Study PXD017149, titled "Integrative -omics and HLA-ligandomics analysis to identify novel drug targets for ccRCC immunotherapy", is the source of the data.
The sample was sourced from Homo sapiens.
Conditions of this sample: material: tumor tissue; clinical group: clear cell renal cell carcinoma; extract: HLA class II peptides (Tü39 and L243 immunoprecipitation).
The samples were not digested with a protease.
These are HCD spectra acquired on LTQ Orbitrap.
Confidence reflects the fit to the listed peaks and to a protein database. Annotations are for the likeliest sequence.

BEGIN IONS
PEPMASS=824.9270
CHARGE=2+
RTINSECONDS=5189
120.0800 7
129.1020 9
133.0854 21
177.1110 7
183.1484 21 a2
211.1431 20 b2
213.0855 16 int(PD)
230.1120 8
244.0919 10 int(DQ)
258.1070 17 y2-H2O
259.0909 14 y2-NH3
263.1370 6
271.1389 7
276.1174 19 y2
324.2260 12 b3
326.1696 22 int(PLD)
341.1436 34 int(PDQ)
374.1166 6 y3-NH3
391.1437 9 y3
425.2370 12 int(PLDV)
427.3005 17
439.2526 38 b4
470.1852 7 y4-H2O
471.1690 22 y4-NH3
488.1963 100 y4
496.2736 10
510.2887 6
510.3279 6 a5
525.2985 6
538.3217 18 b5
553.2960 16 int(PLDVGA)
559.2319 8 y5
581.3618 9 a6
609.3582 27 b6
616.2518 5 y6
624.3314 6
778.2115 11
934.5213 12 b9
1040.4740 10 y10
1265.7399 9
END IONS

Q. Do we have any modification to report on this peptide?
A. Modifications to report: none.

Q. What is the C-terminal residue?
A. Glutamate, written E.

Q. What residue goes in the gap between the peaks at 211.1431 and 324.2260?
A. The interval measures 113.0829 and matches leucine or isoleucine (L/I), residue mass 113.0841.

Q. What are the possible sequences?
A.
#1 PIIDVAPLDVGAPDQE (confidence 0.99)